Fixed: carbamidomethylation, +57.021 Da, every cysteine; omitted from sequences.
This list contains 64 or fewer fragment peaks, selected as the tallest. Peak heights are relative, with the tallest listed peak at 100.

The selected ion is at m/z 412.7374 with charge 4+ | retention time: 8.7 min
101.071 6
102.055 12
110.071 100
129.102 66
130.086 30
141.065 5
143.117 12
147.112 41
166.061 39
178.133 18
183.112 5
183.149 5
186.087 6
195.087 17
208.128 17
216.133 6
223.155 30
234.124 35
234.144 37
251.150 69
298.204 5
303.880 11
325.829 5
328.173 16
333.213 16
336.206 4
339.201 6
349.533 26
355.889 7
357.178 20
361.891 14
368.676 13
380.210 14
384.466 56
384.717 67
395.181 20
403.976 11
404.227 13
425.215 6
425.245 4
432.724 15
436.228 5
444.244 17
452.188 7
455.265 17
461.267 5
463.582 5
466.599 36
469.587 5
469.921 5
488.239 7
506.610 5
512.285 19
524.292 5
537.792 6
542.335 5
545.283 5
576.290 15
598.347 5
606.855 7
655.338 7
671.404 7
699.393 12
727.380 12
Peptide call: LHGGAEQRKPLQVSK
ID confidence: near certain
PTMs: none
Monoisotopic mass: 1646.9216 Da
Mass error: -0.7 ppm
Matched intensity: 63%
From protein: Synaptopodin 2-like protein (SYNPO2L, Q9H987)
Location: 21-35
Peak identities: 101.07 -> immonium Q, 102.06 -> immonium E, 110.07 -> immonium H, 129.10 -> y1-H2O, 130.09 -> y1-NH3, 147.11 -> y1, 186.09 -> internal GGA, 195.09 -> internal HG, 216.13 -> y2-H2O, 223.16 -> a2, 234.14 -> y2, 251.15 -> b2, 333.21 -> y3, 336.21 -> y6 2+, 339.20 -> internal PLQ, 361.89 -> y9 3+, 384.47 -> y14 4+, 384.72 -> y14 4+ isotope, 425.22 -> b8 2+, 436.23 -> b5, 444.24 -> y4-NH3, 461.27 -> y4, 466.60 -> y13 3+, 512.29 -> y14 3+, 537.79 -> b10 2+, 542.34 -> y9 2+, 598.35 -> y10-NH3 2+, 606.86 -> y10 2+, 671.40 -> y6, 699.39 -> y13 2+

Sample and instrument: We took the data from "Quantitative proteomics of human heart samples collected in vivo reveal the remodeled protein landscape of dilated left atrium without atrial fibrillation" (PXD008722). Biological source: Homo sapiens. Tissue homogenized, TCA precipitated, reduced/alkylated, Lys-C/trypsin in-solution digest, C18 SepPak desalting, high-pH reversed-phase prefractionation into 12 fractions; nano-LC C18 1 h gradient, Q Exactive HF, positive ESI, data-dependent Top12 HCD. Recorded for this sample: material: right atrium biopsy; clinical group: mitral valve regurgitation; fraction: 9. Protease for the digest: trypsin. Peptide fragmentation: HCD.